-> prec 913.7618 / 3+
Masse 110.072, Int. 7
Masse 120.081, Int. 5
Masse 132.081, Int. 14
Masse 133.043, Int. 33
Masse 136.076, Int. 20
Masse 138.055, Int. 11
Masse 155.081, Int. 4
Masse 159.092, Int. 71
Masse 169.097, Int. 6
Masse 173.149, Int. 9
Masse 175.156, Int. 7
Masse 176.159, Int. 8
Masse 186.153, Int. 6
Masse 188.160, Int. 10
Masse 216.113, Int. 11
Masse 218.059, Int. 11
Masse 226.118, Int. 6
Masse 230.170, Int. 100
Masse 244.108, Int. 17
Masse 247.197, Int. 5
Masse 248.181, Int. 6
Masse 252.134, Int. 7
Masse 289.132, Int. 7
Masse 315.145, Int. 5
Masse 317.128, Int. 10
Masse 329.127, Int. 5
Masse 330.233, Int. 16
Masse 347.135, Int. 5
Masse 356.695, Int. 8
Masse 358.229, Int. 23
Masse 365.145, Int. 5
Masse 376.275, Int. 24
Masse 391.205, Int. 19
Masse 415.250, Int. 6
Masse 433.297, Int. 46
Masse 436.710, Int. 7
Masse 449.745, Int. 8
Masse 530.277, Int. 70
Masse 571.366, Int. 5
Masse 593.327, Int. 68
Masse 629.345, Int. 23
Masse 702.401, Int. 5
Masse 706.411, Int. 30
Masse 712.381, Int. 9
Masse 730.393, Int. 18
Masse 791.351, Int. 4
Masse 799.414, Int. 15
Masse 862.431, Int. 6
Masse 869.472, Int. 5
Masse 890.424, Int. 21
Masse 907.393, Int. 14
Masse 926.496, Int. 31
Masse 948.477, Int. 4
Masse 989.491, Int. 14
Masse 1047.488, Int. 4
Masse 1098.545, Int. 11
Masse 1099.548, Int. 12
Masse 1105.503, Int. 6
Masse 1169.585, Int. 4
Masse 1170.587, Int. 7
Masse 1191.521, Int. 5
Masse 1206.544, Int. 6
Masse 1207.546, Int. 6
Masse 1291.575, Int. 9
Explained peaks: none made
First choice: none found

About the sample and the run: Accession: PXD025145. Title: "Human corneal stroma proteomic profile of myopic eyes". Organism(s): Homo sapiens. The protein sample was treated with trypsin for digestion. Precursors were fragmented using HCD; instrument: Q Exactive.